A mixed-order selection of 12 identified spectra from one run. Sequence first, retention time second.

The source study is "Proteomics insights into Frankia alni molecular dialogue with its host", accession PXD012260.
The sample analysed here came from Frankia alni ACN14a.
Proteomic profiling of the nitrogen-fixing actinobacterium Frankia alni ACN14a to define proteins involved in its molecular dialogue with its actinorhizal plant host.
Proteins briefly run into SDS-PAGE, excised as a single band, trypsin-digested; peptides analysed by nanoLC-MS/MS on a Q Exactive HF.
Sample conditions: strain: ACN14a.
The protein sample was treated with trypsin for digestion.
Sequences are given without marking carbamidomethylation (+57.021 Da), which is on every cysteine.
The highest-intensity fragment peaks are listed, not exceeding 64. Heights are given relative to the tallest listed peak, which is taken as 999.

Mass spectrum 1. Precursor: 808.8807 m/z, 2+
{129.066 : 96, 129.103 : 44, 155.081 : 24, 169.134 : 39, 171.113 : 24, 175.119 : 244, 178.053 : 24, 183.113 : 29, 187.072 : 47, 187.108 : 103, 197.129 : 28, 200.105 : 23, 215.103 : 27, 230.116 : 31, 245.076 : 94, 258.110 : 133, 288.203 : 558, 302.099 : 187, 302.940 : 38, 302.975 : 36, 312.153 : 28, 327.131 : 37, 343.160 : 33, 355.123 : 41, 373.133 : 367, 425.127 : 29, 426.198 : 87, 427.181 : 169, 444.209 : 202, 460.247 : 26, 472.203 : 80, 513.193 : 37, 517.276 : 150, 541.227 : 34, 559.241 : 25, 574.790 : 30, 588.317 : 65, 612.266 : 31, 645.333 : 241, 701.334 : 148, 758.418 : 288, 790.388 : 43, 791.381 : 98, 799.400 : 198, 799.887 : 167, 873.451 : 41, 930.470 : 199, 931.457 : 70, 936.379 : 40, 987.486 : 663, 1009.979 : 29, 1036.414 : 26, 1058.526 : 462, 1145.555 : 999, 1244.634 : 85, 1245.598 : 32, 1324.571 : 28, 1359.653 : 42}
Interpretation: AGEDVSAGGDLGAGGDLR (confidence 99%)
Fragment matches:
129.066: b2
171.113: LG internal
175.119: y1
187.072: GE internal
187.108: VS internal
215.103: DV internal
230.116: a3
245.076: ED internal
258.110: b3
288.203: y2
302.099: GED internal
343.160: GGDL internal
355.123: b4-H2O
373.133: b4
444.209: a5
460.247: y4
472.203: b5
517.276: y5
541.227: b6-H2O
559.241: b6
588.317: y6
612.266: b7-H2O
645.333: y7
758.418: y8
799.887: prec-H2O^2
873.451: y9
930.470: y10
987.486: y11
1058.526: y12
1145.555: y13
1244.634: y14
1359.653: y15
Recorded at 34.2 min

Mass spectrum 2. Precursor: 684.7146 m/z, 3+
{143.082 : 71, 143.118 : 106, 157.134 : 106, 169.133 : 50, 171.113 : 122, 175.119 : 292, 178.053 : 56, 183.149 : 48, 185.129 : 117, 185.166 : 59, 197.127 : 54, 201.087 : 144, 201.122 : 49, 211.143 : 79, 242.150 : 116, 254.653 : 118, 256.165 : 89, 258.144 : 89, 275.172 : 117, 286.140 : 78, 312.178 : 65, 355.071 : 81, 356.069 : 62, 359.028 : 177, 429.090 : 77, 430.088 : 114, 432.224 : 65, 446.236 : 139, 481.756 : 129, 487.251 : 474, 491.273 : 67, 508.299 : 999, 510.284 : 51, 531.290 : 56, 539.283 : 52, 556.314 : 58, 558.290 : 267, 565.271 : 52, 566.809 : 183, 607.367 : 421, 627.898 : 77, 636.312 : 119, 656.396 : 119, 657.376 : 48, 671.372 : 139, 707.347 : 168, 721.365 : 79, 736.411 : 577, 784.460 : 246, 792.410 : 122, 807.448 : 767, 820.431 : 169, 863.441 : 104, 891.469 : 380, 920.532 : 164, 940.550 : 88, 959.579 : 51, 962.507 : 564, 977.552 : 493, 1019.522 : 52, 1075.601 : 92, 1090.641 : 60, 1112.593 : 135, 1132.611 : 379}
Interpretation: VAEQHAALAALGLAEVPVHR (confidence 99%)
Fragment matches:
143.082: AA internal
143.118: a2
157.134: AL-CO internal
169.133: VP-CO internal
171.113: b2
175.119: y1
185.129: AL internal
197.127: VP internal
201.087: AE internal
242.150: ALG internal
254.653: y4^2
256.165: AAL internal
312.178: y2
446.236: b9^2
481.756: b10^2
491.273: y4-NH3
508.299: y4
565.271: b5
566.809: b12^2
607.367: y5
636.312: b6
707.347: b7
736.411: y6
807.448: y7
820.431: b8
891.469: b9
920.532: y8
962.507: b10
977.552: y9
1090.641: y10
1132.611: b12
Recorded at 45.7 min

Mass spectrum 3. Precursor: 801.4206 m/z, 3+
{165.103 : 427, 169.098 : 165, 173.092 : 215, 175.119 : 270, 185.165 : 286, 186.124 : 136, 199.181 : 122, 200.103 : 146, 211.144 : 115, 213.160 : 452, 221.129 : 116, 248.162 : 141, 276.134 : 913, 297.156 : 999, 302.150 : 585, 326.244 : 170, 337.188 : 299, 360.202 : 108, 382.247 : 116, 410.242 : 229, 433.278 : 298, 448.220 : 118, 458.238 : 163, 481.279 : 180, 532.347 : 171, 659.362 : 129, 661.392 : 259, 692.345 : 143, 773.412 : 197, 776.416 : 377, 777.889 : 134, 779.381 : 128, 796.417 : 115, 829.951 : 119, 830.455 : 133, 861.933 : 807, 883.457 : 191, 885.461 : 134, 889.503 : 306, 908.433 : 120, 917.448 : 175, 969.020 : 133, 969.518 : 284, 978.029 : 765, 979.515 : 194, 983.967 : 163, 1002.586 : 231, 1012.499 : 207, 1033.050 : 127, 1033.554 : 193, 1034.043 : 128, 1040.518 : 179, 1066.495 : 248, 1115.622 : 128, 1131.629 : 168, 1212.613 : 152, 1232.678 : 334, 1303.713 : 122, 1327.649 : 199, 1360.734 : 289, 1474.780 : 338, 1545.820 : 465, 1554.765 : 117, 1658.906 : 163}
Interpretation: ATFQPAQIANGATELLDEVGKTK (confidence 99%)
Fragment matches:
169.098: PA internal
173.092: b2
186.124: GK internal
200.103: AQ internal
248.162: y2
276.134: FQ internal
297.156: QPA internal
302.150: b3-H2O
410.242: PAQI internal
433.278: y4
448.220: b4
481.279: PAQIA internal
532.347: y5
661.392: y6
773.412: y15^2
776.416: y7
829.951: y16^2
830.455: y16^2 13C
889.503: y8
969.020: y19-H2O^2
969.518: y19-NH3^2
978.029: y19^2
1002.586: y9
1033.050: y20-H2O^2
1033.554: y20-NH3^2
1131.629: y10
1232.678: y11
1303.713: y12
1360.734: y13
1474.780: y14
1545.820: y15
1658.906: y16
Recorded at 56.5 min

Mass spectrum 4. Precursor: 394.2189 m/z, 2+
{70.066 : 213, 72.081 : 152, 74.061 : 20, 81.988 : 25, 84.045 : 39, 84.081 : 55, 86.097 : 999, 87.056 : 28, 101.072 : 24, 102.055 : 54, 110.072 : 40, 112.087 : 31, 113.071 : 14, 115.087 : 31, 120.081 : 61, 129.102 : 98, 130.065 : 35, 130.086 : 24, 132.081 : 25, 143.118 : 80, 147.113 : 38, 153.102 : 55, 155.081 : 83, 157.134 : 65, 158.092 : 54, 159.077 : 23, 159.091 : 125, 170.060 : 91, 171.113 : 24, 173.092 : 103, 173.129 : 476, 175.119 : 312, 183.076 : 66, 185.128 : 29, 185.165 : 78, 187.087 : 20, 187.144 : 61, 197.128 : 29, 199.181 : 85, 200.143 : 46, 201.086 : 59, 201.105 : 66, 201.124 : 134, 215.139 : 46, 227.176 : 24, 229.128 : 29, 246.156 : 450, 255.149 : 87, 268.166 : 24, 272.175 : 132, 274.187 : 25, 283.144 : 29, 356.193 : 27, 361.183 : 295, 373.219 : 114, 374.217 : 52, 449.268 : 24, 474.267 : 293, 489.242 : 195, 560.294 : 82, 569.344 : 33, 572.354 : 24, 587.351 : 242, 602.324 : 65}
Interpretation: EALLDAR (confidence 90%); else EALIDAR (confidence 5%)
Fragment matches (first sequence):
84.045: imm(E-H2O)
86.097: imm(L/I)
102.055: a1
112.087: imm(R-NH3)
157.134: AL-CO internal
158.092: y1-NH3
173.092: a2
175.119: y1
183.076: b2-H2O
185.128: AL internal
199.181: LL-CO internal
201.086: b2
227.176: LL internal
229.128: y2-NH3
246.156: y2
361.183: y3
474.267: y4
569.344: y5-H2O
587.351: y5
Recorded at 27.7 min

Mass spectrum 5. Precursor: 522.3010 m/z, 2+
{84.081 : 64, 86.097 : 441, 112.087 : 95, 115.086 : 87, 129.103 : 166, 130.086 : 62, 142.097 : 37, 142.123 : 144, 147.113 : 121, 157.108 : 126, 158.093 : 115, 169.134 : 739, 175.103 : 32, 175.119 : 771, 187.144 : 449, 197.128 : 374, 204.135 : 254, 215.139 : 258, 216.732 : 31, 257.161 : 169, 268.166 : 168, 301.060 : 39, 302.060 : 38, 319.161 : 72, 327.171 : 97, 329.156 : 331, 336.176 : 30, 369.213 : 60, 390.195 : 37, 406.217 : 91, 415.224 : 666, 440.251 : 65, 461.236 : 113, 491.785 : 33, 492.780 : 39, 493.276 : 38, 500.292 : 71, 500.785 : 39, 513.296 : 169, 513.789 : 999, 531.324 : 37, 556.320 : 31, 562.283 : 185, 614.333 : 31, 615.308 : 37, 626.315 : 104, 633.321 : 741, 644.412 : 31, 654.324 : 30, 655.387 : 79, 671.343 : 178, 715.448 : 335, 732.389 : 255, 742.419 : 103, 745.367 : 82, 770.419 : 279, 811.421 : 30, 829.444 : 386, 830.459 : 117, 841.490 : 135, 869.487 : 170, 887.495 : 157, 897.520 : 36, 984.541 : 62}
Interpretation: RGDAITGVVR (confidence 99%)
Fragment matches:
86.097: imm(L/I)
112.087: imm(R-NH3)
157.108: y1-H2O
158.093: y1-NH3
175.119: y1
257.161: y2-NH3
327.171: b7-H2O^2
329.156: b3
336.176: b7^2
513.296: prec-H2O^2
513.789: prec-NH3^2
531.324: y5
614.333: b6
644.412: y6
654.324: b7-NH3
671.343: b7
715.448: y7
742.419: a8
770.419: b8
830.459: y8
841.490: a9
869.487: b9
887.495: y9
Recorded at 20.9 min

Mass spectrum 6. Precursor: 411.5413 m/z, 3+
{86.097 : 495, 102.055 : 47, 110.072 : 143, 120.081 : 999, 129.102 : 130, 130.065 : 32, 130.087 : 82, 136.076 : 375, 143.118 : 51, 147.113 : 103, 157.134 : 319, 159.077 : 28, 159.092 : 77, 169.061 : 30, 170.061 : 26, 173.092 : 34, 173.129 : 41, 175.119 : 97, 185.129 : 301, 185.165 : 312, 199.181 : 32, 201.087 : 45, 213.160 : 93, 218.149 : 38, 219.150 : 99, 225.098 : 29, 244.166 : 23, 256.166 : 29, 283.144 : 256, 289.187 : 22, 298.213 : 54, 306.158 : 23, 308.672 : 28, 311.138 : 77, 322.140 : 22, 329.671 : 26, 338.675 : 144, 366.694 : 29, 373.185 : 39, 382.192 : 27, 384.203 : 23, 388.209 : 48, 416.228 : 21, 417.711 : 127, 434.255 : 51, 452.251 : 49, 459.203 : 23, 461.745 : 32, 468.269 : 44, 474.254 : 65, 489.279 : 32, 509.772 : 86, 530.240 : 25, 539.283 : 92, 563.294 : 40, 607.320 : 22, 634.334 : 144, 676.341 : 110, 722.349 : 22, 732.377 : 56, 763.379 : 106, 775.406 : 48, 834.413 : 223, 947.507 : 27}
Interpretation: FYFVHSYAAK (confidence 99%)
Fragment matches:
110.072: imm(H)
120.081: imm(F)
129.102: y1-H2O
130.087: y1-NH3
136.076: imm(Y)
147.113: y1
218.149: y2
225.098: HS internal
283.144: a2
289.187: y3
311.138: b2
322.140: SYA internal
329.671: y6-H2O^2
338.675: y6^2
384.203: FVH internal
388.209: y7^2
452.251: y4
461.745: y8^2
539.283: y5
676.341: y6
775.406: y7
Another precursor seems to contribute: VLALAEAEKMR/3 at m/z 410.90, with y1 175.119, b2 213.160, y2 306.158, y3 434.255, y4 563.294, y5 634.334, y6 763.379, y7 834.413
Recorded at 34.3 min

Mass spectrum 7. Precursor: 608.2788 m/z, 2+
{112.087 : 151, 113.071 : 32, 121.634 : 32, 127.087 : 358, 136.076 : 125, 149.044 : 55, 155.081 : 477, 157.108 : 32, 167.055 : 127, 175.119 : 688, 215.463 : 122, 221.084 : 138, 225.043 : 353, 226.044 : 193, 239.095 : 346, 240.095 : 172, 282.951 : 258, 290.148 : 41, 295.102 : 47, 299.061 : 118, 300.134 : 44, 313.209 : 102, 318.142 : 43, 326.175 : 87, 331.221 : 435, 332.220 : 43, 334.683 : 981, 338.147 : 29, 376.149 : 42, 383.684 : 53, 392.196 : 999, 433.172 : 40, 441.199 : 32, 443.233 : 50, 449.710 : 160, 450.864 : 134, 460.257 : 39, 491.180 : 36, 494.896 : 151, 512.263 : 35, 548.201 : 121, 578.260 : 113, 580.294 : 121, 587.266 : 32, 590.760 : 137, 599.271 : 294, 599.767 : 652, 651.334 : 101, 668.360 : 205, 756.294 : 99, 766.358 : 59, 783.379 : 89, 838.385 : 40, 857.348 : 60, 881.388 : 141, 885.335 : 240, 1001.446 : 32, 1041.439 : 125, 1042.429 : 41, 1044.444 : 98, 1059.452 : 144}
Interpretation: GPYDDAHERR (confidence 99%)
Fragment matches:
112.087: imm(R-NH3)
127.087: a2
136.076: imm(Y)
155.081: b2
157.108: y1-H2O
175.119: y1
290.148: a3
300.134: b3-H2O
313.209: y2-H2O
318.142: b3
331.221: y2
334.683: y5^2
338.147: AHE internal
376.149: PYD internal
383.684: y6-NH3^2
392.196: y6^2
433.172: b4
441.199: y7-NH3^2
443.233: y3-NH3
449.710: y7^2
491.180: PYDD internal
548.201: b5
580.294: y4-NH3
599.271: prec-H2O^2
599.767: prec-NH3^2
651.334: y5-NH3
668.360: y5
756.294: b7
766.358: y6-NH3
783.379: y6
881.388: y7-NH3
885.335: b8
1041.439: b9
1044.444: y8-NH3
Recorded at 6.7 min

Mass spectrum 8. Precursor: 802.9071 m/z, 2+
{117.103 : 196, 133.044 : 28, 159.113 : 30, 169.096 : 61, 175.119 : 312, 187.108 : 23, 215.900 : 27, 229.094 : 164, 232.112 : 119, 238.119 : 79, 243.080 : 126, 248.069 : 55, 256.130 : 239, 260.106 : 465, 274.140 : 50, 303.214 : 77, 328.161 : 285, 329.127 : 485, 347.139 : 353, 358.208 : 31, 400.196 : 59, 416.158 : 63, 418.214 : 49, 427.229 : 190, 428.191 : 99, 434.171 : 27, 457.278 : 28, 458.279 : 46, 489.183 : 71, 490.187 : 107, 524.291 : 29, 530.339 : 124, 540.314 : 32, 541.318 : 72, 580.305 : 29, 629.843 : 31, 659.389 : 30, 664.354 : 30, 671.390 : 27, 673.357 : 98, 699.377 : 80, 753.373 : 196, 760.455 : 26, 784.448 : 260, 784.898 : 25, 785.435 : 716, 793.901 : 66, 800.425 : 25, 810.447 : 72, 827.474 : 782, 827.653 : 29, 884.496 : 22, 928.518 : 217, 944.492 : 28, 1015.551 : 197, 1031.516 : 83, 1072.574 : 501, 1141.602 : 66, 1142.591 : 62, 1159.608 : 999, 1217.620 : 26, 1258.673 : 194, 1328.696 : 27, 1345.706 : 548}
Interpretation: VCSVSGSTPAENIRK (confidence 99%)
Fragment matches:
133.044: imm(C(cam))
159.113: SV-CO internal
169.096: PA internal
187.108: SV internal
232.112: a2
248.069: CS internal
256.130: SVS-H2O internal
260.106: b2
274.140: SVS internal
303.214: y2
329.127: b3-H2O
347.139: b3
434.171: CSVS internal
530.339: y4
580.305: y11^2
629.843: y12^2
659.389: y5
664.354: y13-H2O^2
673.357: y13^2
753.373: y14^2
793.901: prec-H2O^2
810.447: y7-NH3
827.474: y7
928.518: y8
1015.551: y9
1072.574: y10
1141.602: y11-H2O
1159.608: y11
1258.673: y12
1345.706: y13
Recorded at 18.9 min

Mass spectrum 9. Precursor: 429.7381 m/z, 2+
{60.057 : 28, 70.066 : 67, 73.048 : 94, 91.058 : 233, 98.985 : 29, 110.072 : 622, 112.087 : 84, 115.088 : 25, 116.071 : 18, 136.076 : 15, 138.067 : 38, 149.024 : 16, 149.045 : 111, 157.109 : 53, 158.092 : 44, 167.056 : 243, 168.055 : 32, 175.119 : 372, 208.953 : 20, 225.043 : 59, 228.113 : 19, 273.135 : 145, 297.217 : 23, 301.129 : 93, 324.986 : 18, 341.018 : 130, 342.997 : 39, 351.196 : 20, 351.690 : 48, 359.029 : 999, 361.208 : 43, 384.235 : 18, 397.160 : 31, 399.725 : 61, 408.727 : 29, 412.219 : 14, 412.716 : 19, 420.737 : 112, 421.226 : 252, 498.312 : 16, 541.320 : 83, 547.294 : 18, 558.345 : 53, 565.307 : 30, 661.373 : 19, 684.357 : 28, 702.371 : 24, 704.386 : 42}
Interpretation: RHYAGVR (confidence 90%)
Fragment matches:
110.072: imm(H)
112.087: imm(R-NH3)
136.076: imm(Y)
157.109: y1-H2O
158.092: y1-NH3
175.119: y1
351.690: y6^2
384.235: y4-H2O
420.737: prec-H2O^2
421.226: prec-NH3^2
565.307: y5
684.357: b6
702.371: y6
Recorded at 7.6 min

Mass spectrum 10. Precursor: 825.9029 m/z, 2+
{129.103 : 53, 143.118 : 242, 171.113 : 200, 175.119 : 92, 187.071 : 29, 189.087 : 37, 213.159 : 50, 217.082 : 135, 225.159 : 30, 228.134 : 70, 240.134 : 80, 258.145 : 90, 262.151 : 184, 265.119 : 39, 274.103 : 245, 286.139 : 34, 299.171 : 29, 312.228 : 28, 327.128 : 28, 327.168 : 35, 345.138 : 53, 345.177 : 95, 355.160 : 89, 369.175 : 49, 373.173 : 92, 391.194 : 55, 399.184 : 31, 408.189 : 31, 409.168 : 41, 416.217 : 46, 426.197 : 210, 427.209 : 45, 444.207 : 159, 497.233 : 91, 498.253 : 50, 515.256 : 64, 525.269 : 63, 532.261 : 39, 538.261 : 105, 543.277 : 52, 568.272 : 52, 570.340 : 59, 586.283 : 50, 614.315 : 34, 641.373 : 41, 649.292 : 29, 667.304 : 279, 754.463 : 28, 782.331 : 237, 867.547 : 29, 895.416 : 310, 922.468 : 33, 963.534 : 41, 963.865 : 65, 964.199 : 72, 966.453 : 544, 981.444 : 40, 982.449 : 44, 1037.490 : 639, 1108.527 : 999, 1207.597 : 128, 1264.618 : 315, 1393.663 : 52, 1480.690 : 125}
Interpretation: AVSEGVAAALDEFESR (confidence 99%)
Fragment matches:
143.118: a2
171.113: b2
175.119: y1
187.071: EG internal
189.087: SE-CO internal
217.082: SE internal
228.134: GVA internal
240.134: b3-H2O
258.145: b3
262.151: y2
274.103: SEG internal
286.139: EGV internal
299.171: GVAA internal
369.175: b4-H2O
373.173: VSEG internal
391.194: y3
416.217: a5
426.197: b5-H2O
444.207: b5
525.269: b6-H2O
538.261: y4
543.277: b6
614.315: b7
649.292: y5-H2O
667.304: y5
782.331: y6
895.416: y7
966.453: y8
1037.490: y9
1108.527: y10
1207.597: y11
1264.618: y12
1393.663: y13
1480.690: y14
Recorded at 54.8 min

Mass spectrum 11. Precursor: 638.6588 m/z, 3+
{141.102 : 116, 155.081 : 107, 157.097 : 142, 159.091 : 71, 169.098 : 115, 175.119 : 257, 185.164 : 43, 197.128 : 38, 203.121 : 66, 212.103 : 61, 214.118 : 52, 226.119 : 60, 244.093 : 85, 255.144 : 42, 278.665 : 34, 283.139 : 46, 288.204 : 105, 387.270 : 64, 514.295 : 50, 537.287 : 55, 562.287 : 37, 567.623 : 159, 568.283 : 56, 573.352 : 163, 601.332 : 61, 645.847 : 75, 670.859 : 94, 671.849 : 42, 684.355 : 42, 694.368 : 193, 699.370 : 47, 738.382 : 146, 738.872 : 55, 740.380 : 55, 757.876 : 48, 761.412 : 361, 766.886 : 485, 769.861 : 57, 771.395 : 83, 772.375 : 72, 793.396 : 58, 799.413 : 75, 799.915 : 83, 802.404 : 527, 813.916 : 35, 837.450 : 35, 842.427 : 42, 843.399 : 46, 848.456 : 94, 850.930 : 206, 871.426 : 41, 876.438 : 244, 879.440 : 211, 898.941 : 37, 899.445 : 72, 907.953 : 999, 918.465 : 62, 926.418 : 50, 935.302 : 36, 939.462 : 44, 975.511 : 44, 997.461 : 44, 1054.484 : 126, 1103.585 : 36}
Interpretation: VGGPAGTRDQVDGMWVLR (confidence 99%)
Fragment matches:
141.102: PA-CO internal
155.081: GP internal
157.097: b2
159.091: imm(W)
169.098: PA internal
175.119: y1
212.103: GGP internal
214.118: b3
226.119: GPA internal
244.093: DQ internal
278.665: y4-NH3^2
283.139: GGPA internal
288.204: y2
387.270: y3
567.623: y15^3
568.283: b12-H2O^2
573.352: y4
738.382: y12^2
757.876: y13-H2O^2
761.412: y6
766.886: y13^2
793.396: b9-H2O
802.404: y14^2
850.930: y15^2
876.438: y7
879.440: y16^2
898.941: y17-H2O^2
899.445: y17-NH3^2
907.953: y17^2
939.462: b10
975.511: y8
Recorded at 45.6 min

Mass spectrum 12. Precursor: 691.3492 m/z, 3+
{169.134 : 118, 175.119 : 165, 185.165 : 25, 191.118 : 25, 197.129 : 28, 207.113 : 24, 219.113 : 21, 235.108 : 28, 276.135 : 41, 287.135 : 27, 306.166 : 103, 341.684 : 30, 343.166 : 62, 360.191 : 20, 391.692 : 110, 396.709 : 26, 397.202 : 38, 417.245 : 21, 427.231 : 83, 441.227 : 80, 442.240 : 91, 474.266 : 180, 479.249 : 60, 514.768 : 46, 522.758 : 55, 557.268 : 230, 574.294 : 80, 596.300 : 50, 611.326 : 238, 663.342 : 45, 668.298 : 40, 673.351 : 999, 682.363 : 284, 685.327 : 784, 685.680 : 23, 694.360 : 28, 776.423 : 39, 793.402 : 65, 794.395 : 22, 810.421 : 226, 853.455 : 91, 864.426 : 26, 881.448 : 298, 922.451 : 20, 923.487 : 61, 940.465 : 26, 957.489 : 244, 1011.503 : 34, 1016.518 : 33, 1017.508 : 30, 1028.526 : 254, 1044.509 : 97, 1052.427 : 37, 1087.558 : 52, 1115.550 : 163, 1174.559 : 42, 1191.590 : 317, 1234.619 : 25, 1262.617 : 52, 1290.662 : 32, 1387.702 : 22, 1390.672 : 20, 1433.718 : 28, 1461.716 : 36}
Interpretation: RLGDDQPVYAFQAHGLER (confidence 99%)
Fragment matches:
169.134: PV-CO internal
175.119: y1
191.118: AF-CO internal
197.129: PV internal
207.113: YA-CO internal
219.113: AF internal
235.108: YA internal
276.135: FQ internal
287.135: y2-NH3
306.166: y5^2
341.684: y6^2
343.166: b6^2
360.191: PVY internal
391.692: b7^2
396.709: y7-H2O^2
397.202: y7-NH3^2
417.245: y3
441.227: b8^2
442.240: b4
474.266: y4
479.249: y8^2
514.768: y9^2
522.758: b9^2
557.268: b5
596.300: y10^2
611.326: y5
668.298: b6-NH3
682.363: y6
685.327: b6
685.680: prec-NH3^3
694.360: y12^2
793.402: y7-NH3
810.421: y7
853.455: a8
864.426: b8-NH3
881.448: b8
940.465: y8-NH3
957.489: y8
1011.503: y9-NH3
1016.518: a9
1028.526: y9
1044.509: b9
1087.558: a10
1115.550: b10
1174.559: y10-NH3
1191.590: y10
1234.619: a11
1262.617: b11
1290.662: y11
1387.702: y12
1390.672: b12
1433.718: a13
1461.716: b13
Recorded at 37.6 min